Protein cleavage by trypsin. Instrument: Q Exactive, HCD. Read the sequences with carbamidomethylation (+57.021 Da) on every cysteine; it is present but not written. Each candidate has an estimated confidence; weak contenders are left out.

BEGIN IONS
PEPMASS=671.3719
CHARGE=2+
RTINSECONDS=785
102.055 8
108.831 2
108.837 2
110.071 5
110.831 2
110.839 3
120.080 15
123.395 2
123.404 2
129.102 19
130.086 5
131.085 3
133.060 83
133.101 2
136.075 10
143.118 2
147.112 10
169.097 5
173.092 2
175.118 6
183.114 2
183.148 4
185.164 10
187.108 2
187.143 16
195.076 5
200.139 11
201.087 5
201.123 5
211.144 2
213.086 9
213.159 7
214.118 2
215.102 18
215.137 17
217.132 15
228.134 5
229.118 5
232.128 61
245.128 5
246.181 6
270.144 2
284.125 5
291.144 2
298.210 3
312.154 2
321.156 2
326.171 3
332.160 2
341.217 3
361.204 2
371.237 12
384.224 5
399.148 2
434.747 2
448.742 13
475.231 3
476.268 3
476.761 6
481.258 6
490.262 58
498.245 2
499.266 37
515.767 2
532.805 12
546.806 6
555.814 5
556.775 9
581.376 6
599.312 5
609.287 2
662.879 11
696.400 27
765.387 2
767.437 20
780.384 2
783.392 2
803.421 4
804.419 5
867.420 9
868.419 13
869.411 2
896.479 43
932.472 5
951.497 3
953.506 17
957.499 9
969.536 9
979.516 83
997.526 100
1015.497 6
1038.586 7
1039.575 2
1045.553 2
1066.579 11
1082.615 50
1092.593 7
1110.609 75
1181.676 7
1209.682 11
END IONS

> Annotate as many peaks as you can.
{"y1 +N": 133.060, "y2 +V": 232.128, "b2 +TI": 215.137, "b3 +R": 371.237, "b5 +PI": 581.376, "b6 +D": 696.400, "b7 +A": 767.437, "b7++": 384.224, "b8 +E": 896.479, "b8++": 448.742, "b9 +T": 997.526, "b9++": 499.266, "b10 +I": 1110.609, "b10++": 555.814, "b11 +V": 1209.682, "y2-H2O": 214.118, "y2-NH3": 215.102, "b9-H2O": 979.516, "b9-H2O++": 490.262, "b10-H2O": 1092.593, "b10-H2O++": 546.806, "a2": 187.143, "a9": 969.536, "a10": 1082.615, "a11": 1181.676, "internal-AE-CO": 173.092, "internal-PI-CO": 183.148, "internal-IV-CO": 185.164, "internal-AE": 201.087, "internal-ID-CO": 201.123, "internal-PI": 211.144, "internal-IV": 213.159, "internal-ID": 229.118, "internal-PID": 326.171, "Imm-E": 102.055}

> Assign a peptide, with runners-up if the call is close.
TIRPIDAETIVN - almost certain, 99%

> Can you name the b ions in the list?
b2, b3, b5, b6, b7, b8, b9, b10 and b11.

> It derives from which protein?
Pyruvate dehydrogenase E1 component subunit beta, mitochondrial (pdhB, Q86HX0, Dictyostelium discoideum), residues 266 to 277.